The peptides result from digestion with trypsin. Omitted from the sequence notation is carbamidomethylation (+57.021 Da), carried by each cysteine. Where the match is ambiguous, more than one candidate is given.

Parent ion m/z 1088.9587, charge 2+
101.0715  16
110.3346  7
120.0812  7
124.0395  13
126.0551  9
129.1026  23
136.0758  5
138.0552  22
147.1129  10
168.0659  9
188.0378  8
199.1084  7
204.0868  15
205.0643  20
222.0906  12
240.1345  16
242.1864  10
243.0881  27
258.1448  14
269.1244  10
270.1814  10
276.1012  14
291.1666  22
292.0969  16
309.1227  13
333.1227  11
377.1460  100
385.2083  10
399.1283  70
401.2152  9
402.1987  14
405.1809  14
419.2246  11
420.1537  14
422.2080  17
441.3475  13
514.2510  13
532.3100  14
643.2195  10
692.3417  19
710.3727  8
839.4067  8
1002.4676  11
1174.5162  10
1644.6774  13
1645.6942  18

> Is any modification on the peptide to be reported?
Yes, the peptide carries oxidation on M4.

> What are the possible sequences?
ISGM[Oxidation]QPEDEGDYFCLQGSK
Probability correct: 0.99

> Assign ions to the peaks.
101.0715 [immonium Q], 120.0812 [immonium F], 129.1026 [y1-H2O], 136.0758 [immonium Y], 147.1129 [y1], 240.1345 [b3-H2O], 258.1448 [b3], 291.1666 [y3], 292.0969 [int(SGM[Oxidation])], 333.1227 [int(GM[Oxidation]Q)], 401.2152 [y4-H2O], 402.1987 [y4-NH3], 405.1809 [b4], 419.2246 [y4], 420.1537 [int(SGM[Oxidation]Q)], 532.3100 [y5], 643.2195 [int(PEDEGD)], 692.3417 [y6], 839.4067 [y7], 1002.4676 [y8], 1174.5162 [y10], 1644.6774 [y14], 1645.6942 [y14 13C]

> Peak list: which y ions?
y1, y3, y4, y5, y6, y7, y8, y10 and y14.

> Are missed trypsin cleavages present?
The peptide contains none.

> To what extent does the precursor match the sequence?
Error in ppm: -2.8 (calculated m/z 1088.9617).